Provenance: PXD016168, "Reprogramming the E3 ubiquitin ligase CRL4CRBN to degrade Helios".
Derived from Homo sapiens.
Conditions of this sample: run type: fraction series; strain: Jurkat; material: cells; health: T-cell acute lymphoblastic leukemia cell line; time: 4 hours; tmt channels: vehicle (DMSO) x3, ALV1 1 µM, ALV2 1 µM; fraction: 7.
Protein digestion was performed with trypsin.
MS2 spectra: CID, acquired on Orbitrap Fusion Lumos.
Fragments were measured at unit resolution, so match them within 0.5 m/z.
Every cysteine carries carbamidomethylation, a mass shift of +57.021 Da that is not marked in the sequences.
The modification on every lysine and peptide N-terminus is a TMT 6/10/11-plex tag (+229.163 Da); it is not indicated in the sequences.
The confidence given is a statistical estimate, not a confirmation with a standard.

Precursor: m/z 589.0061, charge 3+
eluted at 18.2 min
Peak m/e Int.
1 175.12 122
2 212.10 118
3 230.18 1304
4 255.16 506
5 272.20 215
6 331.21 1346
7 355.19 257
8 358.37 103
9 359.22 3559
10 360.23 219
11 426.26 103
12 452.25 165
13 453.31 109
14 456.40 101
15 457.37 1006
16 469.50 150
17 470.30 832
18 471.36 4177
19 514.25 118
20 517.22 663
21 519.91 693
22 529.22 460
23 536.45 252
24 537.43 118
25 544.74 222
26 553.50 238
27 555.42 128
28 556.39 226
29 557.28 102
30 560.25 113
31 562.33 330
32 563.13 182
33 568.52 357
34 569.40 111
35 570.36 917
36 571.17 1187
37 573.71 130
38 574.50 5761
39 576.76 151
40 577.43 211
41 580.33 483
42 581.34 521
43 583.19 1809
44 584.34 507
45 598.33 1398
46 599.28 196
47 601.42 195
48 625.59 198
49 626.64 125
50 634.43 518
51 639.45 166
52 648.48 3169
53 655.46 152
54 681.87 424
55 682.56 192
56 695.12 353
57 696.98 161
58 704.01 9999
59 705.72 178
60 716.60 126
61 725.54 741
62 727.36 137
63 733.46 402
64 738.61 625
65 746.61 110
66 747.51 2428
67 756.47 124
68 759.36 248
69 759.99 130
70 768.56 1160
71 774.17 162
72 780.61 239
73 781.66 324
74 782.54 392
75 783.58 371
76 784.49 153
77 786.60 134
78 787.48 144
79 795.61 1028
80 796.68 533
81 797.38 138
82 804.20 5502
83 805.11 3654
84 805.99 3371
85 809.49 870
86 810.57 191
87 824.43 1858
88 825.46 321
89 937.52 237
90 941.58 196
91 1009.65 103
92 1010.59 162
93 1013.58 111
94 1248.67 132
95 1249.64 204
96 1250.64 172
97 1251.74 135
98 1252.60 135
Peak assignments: {"272.20": "y2", "470.30": "y4", "598.33": "y5", "824.43": "y7", "704.01": "y10^2", "359.22": "b1", "471.36": "b4^2", "519.91": "b5^2", "648.48": "b7^2", "747.51": "b9^2", "255.16": "y2-NH3", "580.33": "y5-H2O", "581.34": "y5-NH3", "738.61": "b9-H2O^2", "331.21": "a1", "556.39": "a3", "583.19": "precursor-H2O^3", "360.23": "b1 isotope", "599.28": "y5 isotope", "825.46": "y7 isotope"}
Sequences that fit:
- EPQKPEQPTPR: 99%
Modified residues: only the fixed ones | Elemental formula: C72[13C]8H131N19[15N]2O23 | Calculated mass: 1763.9936 Da | Precursor mass error: +1.6 ppm | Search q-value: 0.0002 | Order not fixed by the main ion series: P2-K4, P8-T9, P10-R11